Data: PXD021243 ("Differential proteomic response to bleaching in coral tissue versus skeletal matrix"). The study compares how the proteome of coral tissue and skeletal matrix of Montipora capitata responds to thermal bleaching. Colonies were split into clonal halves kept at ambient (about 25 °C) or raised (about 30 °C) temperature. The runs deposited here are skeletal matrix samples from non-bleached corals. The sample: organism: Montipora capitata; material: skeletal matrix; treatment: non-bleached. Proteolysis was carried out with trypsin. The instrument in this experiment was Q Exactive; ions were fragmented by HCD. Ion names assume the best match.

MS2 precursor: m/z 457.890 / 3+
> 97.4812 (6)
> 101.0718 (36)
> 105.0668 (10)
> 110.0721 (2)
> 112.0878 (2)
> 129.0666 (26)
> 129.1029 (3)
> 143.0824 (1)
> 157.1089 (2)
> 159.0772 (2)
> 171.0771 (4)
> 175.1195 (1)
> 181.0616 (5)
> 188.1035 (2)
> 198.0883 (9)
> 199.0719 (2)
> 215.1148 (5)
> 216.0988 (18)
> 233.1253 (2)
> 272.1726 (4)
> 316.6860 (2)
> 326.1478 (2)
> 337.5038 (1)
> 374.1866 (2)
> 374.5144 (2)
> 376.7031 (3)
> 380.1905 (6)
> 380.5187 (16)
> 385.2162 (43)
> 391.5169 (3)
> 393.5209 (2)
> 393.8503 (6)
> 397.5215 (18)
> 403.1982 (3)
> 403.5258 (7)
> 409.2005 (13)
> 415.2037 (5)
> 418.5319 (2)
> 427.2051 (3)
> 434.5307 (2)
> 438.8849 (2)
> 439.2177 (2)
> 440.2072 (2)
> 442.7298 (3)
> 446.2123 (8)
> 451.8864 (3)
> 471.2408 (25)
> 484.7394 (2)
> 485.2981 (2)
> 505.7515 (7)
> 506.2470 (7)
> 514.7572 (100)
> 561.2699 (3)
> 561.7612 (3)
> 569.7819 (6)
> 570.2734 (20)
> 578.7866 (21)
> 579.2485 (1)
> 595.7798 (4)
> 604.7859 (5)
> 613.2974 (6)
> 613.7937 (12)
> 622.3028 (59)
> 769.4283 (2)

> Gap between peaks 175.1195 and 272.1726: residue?
Observed 97.0531, residue mass 97.0528, matched to proline (P).

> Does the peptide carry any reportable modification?
Negative.

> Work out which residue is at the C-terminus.
Residue: arginine (R).

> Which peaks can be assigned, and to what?
514.7572 is y(9) 2+; 622.3028 is y(11) 2+; 385.2162 is y(6) 2+; 101.0718 is a(2); 129.0666 is b(2); 471.2408 is y(8) 2+; 578.7866 is y(10) 2+; 570.2734 is y(10)-NH3 2+; 216.0988 is b(3); 613.7937 is y(11)-NH3 2+; 198.0883 is b(3)-H2O; 505.7515 is y(9)-H2O 2+; 506.2470 is y(9)-NH3 2+; 613.2974 is y(11)-H2O 2+; 569.7819 is y(10)-H2O 2+; 415.2037 is y(11) 3+; 272.1726 is y(2); 376.7031 is y(6)-NH3 2+; 442.7298 is y(7) 2+; 451.8864 is precursor-H2O 3+; 110.0721 is H immonium; 188.1035 is a(3); 485.2981 is y(4); 316.6860 is y(5) 2+; 439.2177 is y(12) 3+ M+1; 326.1478 is b(4)-H2O; 159.0772 is internal AS; 112.0878 is R-NH3 immonium; 157.1089 is y(1)-H2O; 769.4283 is y(6); 438.8849 is y(12) 3+; 175.1195 is y(1)

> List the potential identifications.
GASQSGDHFGRPR [near certain, 99%]